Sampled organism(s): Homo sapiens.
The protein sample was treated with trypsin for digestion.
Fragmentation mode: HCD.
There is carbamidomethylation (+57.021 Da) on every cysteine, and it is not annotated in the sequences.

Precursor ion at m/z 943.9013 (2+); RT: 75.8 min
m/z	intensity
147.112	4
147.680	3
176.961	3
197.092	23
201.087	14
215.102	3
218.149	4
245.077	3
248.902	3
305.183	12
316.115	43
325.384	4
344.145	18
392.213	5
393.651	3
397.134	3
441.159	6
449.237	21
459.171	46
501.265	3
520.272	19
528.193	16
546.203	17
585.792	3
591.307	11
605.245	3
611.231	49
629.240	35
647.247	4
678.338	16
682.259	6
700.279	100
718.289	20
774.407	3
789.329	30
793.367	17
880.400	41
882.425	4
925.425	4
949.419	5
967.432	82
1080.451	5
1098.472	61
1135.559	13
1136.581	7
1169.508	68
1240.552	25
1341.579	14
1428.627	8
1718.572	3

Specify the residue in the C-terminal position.
Lysine, symbol K.

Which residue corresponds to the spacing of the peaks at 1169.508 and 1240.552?
The separation is 71.044, consistent with alanine (A) at residue mass 71.037.

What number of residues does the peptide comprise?
Its length is 20 residues.

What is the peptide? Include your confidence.
[Acetyl]-TAEDSTAAMSSDSAAGSSAK, secure

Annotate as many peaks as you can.
y1 147.11, b2-H2O 197.09, int(AE) 201.09, b2 215.10, y2 218.15, int(ED) 245.08, y3 305.18, int(AED) 316.12, b3 344.15, y4 392.21, b4-H2O 441.16, y5 449.24, b4 459.17, y6 520.27, b5-H2O 528.19, b5 546.20, y7 591.31, b6-H2O 629.24, b6 647.25, y8 678.34, b7-H2O 700.28, b7 718.29, b8 789.33, y9 793.37, y10 880.40, y11-H2O 949.42, y11 967.43, y12-H2O 1080.45, y12 1098.47, y13 1169.51, y14 1240.55, y16 1428.63